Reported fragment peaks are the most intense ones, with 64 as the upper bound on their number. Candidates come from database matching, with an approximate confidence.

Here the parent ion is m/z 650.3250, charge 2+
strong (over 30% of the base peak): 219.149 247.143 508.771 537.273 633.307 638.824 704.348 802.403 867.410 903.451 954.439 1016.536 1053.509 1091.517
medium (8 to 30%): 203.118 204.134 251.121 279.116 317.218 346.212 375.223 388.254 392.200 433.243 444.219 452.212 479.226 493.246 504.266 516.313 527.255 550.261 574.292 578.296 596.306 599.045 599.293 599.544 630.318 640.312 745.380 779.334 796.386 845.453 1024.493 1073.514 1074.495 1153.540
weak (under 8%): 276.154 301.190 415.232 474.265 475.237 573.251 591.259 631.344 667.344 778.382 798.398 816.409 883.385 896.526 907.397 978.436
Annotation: 276.154 = y2 +EK | 375.223 = y3 +V | 504.266 = y4 +E | 633.307 = y5 +E | 704.348 = y6 +A | 867.410 = y7 +Y | 954.439 = y8 +S | 1053.509 = y9 +V | 527.255 = y9++ | 247.143 = b2 +VF | 346.212 = b3 +V | 433.243 = b4 +S | 596.306 = b5 +Y | 667.344 = b6 +A | 796.386 = b7 +E | 1024.493 = b9 +EV | 1153.540 = b10 +E | 415.232 = b4-H2O | 578.296 = b5-H2O | 778.382 = b7-H2O | 219.149 = a2
Peptide: VFVSYAEEVEK [0.99]
Mods: none
Chemical formula: C60H90N12O20
Calculated monoisotopic mass: 1298.6394 Da
Precursor mass error: -3.1 ppm
Measured neutral mass: 1298.635 Da
Residues the ladder does not order: V1-F2

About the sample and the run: Protein cleavage by trypsin. Spectra from LTQ Orbitrap Velos, fragmentation method CID.